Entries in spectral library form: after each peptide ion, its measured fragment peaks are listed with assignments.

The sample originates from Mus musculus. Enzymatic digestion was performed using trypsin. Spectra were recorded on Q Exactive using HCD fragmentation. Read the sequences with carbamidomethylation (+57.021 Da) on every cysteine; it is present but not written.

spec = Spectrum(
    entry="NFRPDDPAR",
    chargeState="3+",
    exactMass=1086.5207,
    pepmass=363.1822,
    peak_list=[(84.045, 4), (84.081, 8), (86.097, 11), (87.056, 30, "a1"), (88.040, 34, "imm(D)"), (91.054, 3), (92.167, 3), (101.071, 3), (102.055, 2), (110.071, 5), (112.087, 7, "imm(R-17)"), (115.087, 6), (116.071, 2), (120.081, 15, "imm(F)"), (129.103, 5), (130.066, 3), (130.086, 3), (136.076, 3), (140.082, 2), (141.102, 4, "internal PA-28"), (143.082, 2), (147.113, 4), (157.109, 2, "y1-18"), (158.092, 6, "y1-17"), (166.062, 2), (169.097, 3, "internal PA"), (172.108, 55, "y3^2"), (175.087, 10), (175.119, 42, "y1"), (177.100, 2), (183.113, 2), (183.583, 2), (185.092, 2, "internal PD-28"), (186.124, 2), (192.587, 8), (200.071, 2), (212.103, 25), (213.087, 13, "internal PD"), (217.097, 3), (229.129, 3, "y2-17"), (229.622, 2, "y4^2"), (234.124, 10, "a2"), (246.156, 35, "y2"), (251.150, 3), (256.131, 3), (262.153, 2), (274.188, 2), (276.167, 2), (282.109, 2), (287.151, 8), (298.627, 6), (300.135, 4), (304.177, 2, "internal FR"), (306.186, 4), (310.104, 2), (325.199, 4, "y3-18"), (326.183, 7, "y3-17"), (326.656, 2, "y6-18^2"), (328.115, 18, "internal PDD"), (331.495, 3), (335.662, 13, "y6^2"), (342.152, 10), (343.209, 100, "y3"), (347.136, 2), (356.138, 4), (359.184, 13), (366.155, 4), (369.188, 3, "internal RPD"), (373.256, 3), (384.167, 18), (401.192, 3, "b3-17"), (404.705, 2, "y7-18^2"), (412.230, 3), (413.713, 10, "y7^2"), (458.237, 7, "y4"), (474.306, 3), (484.216, 8, "internal RPDD"), (484.290, 2), (487.247, 11, "y8^2"), (488.199, 2), (492.239, 3), (501.314, 2), (516.257, 2, "internal FRPD"), (527.242, 1), (554.238, 3), (571.262, 9), (573.267, 5, "y5"), (579.397, 2), (596.249, 8), (612.314, 2), (613.271, 3, "b5-17"), (626.432, 2), (631.284, 10), (641.271, 2), (668.290, 2), (670.317, 5, "y6"), (686.290, 10), (693.262, 1), (711.276, 7), (728.301, 3, "b6-17")]
)
Match probability: 99%

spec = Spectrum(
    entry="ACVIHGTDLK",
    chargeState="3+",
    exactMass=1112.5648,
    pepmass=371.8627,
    peak_list=[(83.061, 3), (84.045, 3), (84.081, 72, "imm(K-17)"), (86.096, 88, "imm(L/I)"), (88.039, 2, "imm(D)"), (89.071, 88), (90.001, 2), (92.166, 2), (93.045, 2), (101.107, 7, "imm(K)"), (104.053, 2), (110.071, 84, "imm(H)"), (115.087, 35), (116.016, 5), (120.081, 7), (126.055, 4), (129.102, 94, "y1-18"), (130.086, 54, "y1-17"), (133.043, 17, "imm(C(cam))"), (136.076, 5), (138.066, 4), (141.066, 6), (141.102, 5), (147.113, 97, "y1"), (161.038, 4), (166.061, 9), (167.093, 2, "internal HG-28"), (169.097, 6), (170.027, 3), (175.119, 7), (185.165, 27, "internal VI-28"), (186.123, 2), (187.090, 4), (195.088, 16, "internal HG"), (197.129, 3), (197.164, 3), (198.022, 3), (204.080, 21, "a2"), (213.159, 3, "internal VI"), (214.101, 2), (215.049, 23), (215.084, 11), (217.082, 2, "internal TD"), (223.155, 5, "internal IH-28"), (225.160, 2), (232.075, 29, "b2"), (232.111, 68, "internal CV-28"), (234.105, 2), (234.126, 4), (240.134, 6), (242.186, 13, "y2-18"), (243.169, 4, "y2-17"), (251.150, 15, "internal IH"), (256.093, 7, "internal GTD-18"), (260.106, 31, "internal CV"), (260.197, 100, "y2"), (274.103, 8, "internal GTD"), (296.135, 4, "internal HGT"), (308.170, 2, "internal IHG"), (326.674, 2, "y6-18^2"), (331.143, 6, "b3"), (335.679, 26, "y6^2"), (350.218, 12, "internal VIH"), (359.192, 3), (362.717, 2), (375.225, 4, "y3"), (378.212, 2), (387.188, 3, "internal GTDL"), (392.174, 4), (392.221, 8, "y7^2"), (393.150, 7), (409.218, 2, "internal IHGT"), (411.162, 60, "internal HGTD"), (441.753, 3, "y8^2"), (476.272, 6, "y4"), (482.252, 3), (484.323, 3), (489.209, 2), (496.253, 4), (501.311, 3), (506.239, 4), (510.250, 5, "internal CVIH"), (513.258, 3, "y9-17^2"), (515.280, 3, "y5-18"), (521.772, 7, "y9^2"), (524.245, 22), (533.294, 28, "y5"), (542.256, 3), (567.269, 2), (605.304, 3), (623.316, 13), (637.326, 3), (652.337, 6, "y6-18"), (670.353, 27, "y6"), (765.327, 2), (766.324, 5), (767.317, 2), (783.316, 13), (783.442, 8, "y7"), (785.341, 3)]
)
Match probability: 99%

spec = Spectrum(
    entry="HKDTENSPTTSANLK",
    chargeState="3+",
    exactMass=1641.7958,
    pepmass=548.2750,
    peak_list=[(115.087, 3), (129.103, 10, "y1-18"), (130.086, 4, "y1-17"), (147.113, 8, "y1"), (153.102, 3), (157.134, 2), (167.081, 2), (171.113, 5), (175.119, 2), (185.092, 5), (199.108, 4), (200.140, 7), (201.106, 11), (202.082, 2), (218.150, 4), (221.096, 8), (228.134, 3), (229.101, 21), (232.093, 3), (248.150, 2, "b2-18"), (260.197, 5, "y2"), (266.161, 4, "b2"), (270.109, 3), (272.172, 4), (273.119, 2, "internal SAN"), (298.122, 6), (299.137, 2, "internal NSP"), (300.136, 2), (311.136, 4), (316.131, 2), (318.149, 100), (318.203, 2), (322.643, 2), (329.146, 6), (331.648, 2), (338.638, 2), (345.645, 3), (354.650, 2, "b6-17^2"), (363.168, 3, "b6^2"), (366.657, 2), (367.154, 2), (371.157, 2), (374.168, 3, "internal TSAN"), (374.241, 5, "y3"), (375.165, 4), (380.158, 3), (384.182, 6), (384.670, 2), (387.170, 15), (388.670, 3), (389.166, 6), (397.675, 6, "b7-18^2"), (398.171, 12, "b7-17^2"), (398.223, 3), (405.183, 8), (406.682, 6, "b7^2"), (407.230, 2, "y8-18^2"), (416.233, 19, "y8^2"), (432.195, 2), (432.697, 4), (442.175, 5), (445.276, 4, "y4"), (446.201, 2, "b8-18^2"), (446.696, 2, "b8-17^2"), (460.186, 9), (490.252, 2), (492.221, 2), (498.274, 3), (505.726, 2, "b9^2"), (513.219, 2), (524.589, 2), (525.254, 2), (530.597, 2), (530.922, 2), (531.222, 8), (532.310, 8, "y5"), (536.596, 3), (542.602, 4, "parent-17^3"), (593.272, 2, "b5-18"), (611.281, 4, "b5"), (633.358, 19, "y6"), (645.399, 2), (653.297, 2), (725.322, 4, "b6"), (734.406, 16, "y7"), (738.389, 2), (744.389, 7), (768.415, 2), (777.322, 2), (794.339, 3, "b7-18"), (795.337, 4), (812.355, 9, "b7"), (813.340, 2), (813.467, 2), (814.452, 2), (831.458, 28, "y8"), (866.397, 2), (912.457, 3), (918.488, 3, "y9"), (968.519, 3)]
)
Match probability: 99%

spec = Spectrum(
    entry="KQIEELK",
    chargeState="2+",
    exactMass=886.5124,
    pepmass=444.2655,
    peak_list=[(70.065, 7), (72.081, 3), (73.446, 1), (73.833, 1), (84.045, 5, "imm(E-18)"), (84.081, 100, "imm(K-17)"), (84.089, 2), (85.065, 2), (86.097, 23, "imm(L/I)"), (86.775, 1), (87.056, 4), (88.040, 2), (92.169, 5), (101.071, 6, "imm(Q)"), (101.108, 9, "a1"), (102.055, 5, "imm(E)"), (102.092, 1), (103.786, 1), (110.072, 3), (112.076, 2), (129.066, 2), (129.093, 1), (129.103, 80, "y1-18"), (129.112, 2), (130.086, 18, "y1-17"), (136.075, 2), (147.113, 35, "y1"), (165.896, 2), (171.149, 2), (185.055, 1), (195.113, 3), (197.129, 2), (197.164, 1), (199.145, 3), (205.098, 2), (212.140, 2), (213.124, 2), (214.156, 2), (215.139, 1), (222.124, 2), (225.123, 2), (226.120, 6), (226.156, 4), (232.141, 3), (239.150, 3, "b2-18"), (240.135, 9, "b2-17"), (242.150, 3), (242.187, 2, "y2-18"), (243.134, 2), (244.129, 1), (244.166, 33), (245.170, 33), (259.093, 4), (260.197, 19, "y2"), (261.156, 4), (270.197, 1), (337.152, 2), (353.221, 1, "b3-17"), (354.166, 2, "internal IEE-18"), (371.232, 2, "y3-18"), (372.178, 5, "internal IEE"), (385.220, 8), (386.217, 2), (389.241, 3, "y3"), (427.241, 2), (427.738, 2), (435.249, 4), (435.751, 11, "parent-17^2"), (498.302, 6), (499.297, 3), (500.230, 2), (515.336, 2), (518.282, 5, "y4"), (536.644, 1), (566.720, 1), (582.638, 1), (594.274, 2), (600.347, 1), (611.300, 2, "b5-17"), (613.317, 2), (626.366, 6), (628.331, 4, "b5"), (631.367, 10, "y5"), (672.081, 1), (712.410, 2), (740.397, 2), (741.401, 5), (742.405, 11, "y6-17"), (759.423, 11, "y6"), (846.972, 1)]
)
Match probability: 99%

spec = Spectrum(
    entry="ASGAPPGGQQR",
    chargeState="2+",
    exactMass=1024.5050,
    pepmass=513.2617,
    peak_list=[(71.069, 1), (71.372, 1), (72.081, 3), (74.060, 1), (82.151, 1), (82.156, 2), (82.267, 1), (83.061, 1), (84.044, 1, "imm(Q-17)"), (84.081, 8), (86.096, 4), (87.079, 3), (88.050, 1), (92.167, 2), (99.092, 2), (101.071, 1, "imm(Q)"), (102.055, 3), (110.071, 4), (112.087, 2, "imm(R-17)"), (113.071, 2), (114.055, 1), (115.086, 4), (116.070, 1), (126.055, 2), (127.087, 1), (128.082, 2), (129.065, 1, "internal GA"), (129.102, 6), (130.086, 2), (131.081, 4, "a2"), (136.075, 2), (141.066, 3, "b2-18"), (141.102, 2, "internal AP-28"), (145.060, 2, "internal SG"), (147.112, 4), (153.066, 2), (157.108, 1, "y1-18"), (158.092, 2, "y1-17"), (159.076, 7, "b2"), (169.097, 3, "internal AP"), (175.119, 10, "y1"), (185.092, 4), (195.112, 2, "internal PP"), (198.087, 32, "b3-18"), (204.134, 2), (214.080, 1), (216.098, 24, "b3"), (226.119, 2, "internal GAP"), (241.129, 2), (242.112, 2), (244.165, 1), (253.128, 2), (256.129, 1), (259.140, 17, "a4"), (269.123, 3, "b4-18"), (286.150, 2, "y2-17"), (287.135, 13, "b4"), (288.202, 1), (292.176, 1), (304.161, 2), (313.149, 2, "internal SGAP"), (321.669, 21, "y6^2"), (356.192, 2, "a5"), (369.181, 1), (370.146, 1), (370.196, 100, "y7^2"), (373.231, 1), (384.187, 2, "b5"), (385.255, 2), (496.287, 3), (545.279, 5, "y5"), (583.285, 1), (642.332, 26, "y6"), (721.375, 1), (722.357, 2, "y7-17"), (739.385, 53, "y7"), (867.439, 3, "y9")]
)
Match probability: 99%